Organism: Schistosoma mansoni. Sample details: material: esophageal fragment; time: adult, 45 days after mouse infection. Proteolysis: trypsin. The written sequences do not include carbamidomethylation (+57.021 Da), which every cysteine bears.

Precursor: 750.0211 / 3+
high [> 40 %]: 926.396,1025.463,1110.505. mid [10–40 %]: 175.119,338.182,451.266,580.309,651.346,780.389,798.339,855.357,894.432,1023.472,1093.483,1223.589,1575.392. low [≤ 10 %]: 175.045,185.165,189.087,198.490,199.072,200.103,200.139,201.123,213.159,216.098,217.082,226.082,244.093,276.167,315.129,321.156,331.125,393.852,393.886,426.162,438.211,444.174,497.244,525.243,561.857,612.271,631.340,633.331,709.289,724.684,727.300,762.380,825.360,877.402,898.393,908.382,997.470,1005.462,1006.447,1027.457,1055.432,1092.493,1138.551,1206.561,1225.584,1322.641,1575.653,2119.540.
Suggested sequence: AQTHSSGEGAVLSENEAEIYR (secure)
Modifications: none | Error: +0.5 ppm | Share of listed intensity explained: 89% | Bonds covered: 17 of 20 | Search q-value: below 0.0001 | Order taken from the database: A1-Q2, T3-H4, G7-E8
Peak identities: 175.119 = y1+, 185.165 = int(VL-CO), 189.087 = int(SE-CO), 199.072 = int(SE-H2O), 200.103 = b2+, 201.123 = int(LS), 213.159 = int(VL), 216.098 = int(EN-CO), 217.082 = int(SE), 226.082 = int(EN-H2O), 244.093 = int(EN), 315.129 = int(NEA), 321.156 = y2-NH3+, 331.125 = int(SEN), 338.182 = y2+, 438.211 = b4+, 444.174 = int(ENEA), 451.266 = y3+, 497.244 = a5+, 525.243 = b5+, 580.309 = y4+, 612.271 = b6+, 633.331 = y5-H2O+, 651.346 = y5+, 762.380 = y6-H2O+, 780.389 = y6+, 798.339 = b8+, 855.357 = b9+, 877.402 = y7-NH3+, 894.432 = y7+, 908.382 = b10-H2O+, 926.396 = b10+, 997.470 = a11+, 1005.462 = y8-H2O+, 1006.447 = y8-NH3+, 1023.472 = y8+, 1025.463 = b11+, 1092.493 = y9-H2O+, 1093.483 = y9-NH3+, 1110.505 = y9+, 1138.551 = b12+, 1206.561 = y10-NH3+, 1223.589 = y10+, 1225.584 = b13+